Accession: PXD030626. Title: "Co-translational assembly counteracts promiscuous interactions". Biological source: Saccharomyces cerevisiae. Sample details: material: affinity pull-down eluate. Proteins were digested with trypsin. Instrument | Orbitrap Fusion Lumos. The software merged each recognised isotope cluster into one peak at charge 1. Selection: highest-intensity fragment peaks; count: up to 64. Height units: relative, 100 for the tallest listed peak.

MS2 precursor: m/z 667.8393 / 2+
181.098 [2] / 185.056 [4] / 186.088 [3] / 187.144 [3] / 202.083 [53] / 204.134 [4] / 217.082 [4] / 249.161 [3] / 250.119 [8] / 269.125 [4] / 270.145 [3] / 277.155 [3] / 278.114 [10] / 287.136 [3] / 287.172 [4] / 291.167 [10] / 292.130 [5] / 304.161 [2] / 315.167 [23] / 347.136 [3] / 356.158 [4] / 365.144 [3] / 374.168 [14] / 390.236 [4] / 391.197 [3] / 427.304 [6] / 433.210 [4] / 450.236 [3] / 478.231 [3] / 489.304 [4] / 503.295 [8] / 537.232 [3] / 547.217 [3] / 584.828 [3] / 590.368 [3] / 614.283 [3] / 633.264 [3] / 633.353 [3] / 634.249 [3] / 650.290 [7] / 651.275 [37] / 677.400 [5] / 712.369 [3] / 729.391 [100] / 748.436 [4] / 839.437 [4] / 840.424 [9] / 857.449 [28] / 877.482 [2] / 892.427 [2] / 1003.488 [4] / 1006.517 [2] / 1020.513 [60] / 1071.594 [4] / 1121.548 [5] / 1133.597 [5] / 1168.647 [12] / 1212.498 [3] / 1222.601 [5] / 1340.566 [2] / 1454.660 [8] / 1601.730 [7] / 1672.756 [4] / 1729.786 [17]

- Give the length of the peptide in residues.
  11 residues.

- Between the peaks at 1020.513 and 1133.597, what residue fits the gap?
  Observed 113.084, residue mass 113.084, matched to leucine or isoleucine (L/I).

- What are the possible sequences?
  SNIYQPESLQR (prob. 99%)

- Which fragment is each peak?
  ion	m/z
y4	503.295
y6	729.391
y7	857.449
y8	1020.513
y9	1133.597
b2	202.083
b3	315.167
b4	478.231
y6-NH3	712.369
y7-H2O	839.437
y7-NH3	840.424
y8-NH3	1003.488
b2-NH3	185.056
a3	287.172
a4	450.236
int(ES)	217.082
int(IY-CO)	249.161
int(IY)	277.155
int(YQ)	292.130
int(NIY)	391.197

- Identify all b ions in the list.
  b2, b3 and b4.

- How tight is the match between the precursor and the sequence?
  The error is +1.1 ppm relative to the theoretical m/z of 667.8386.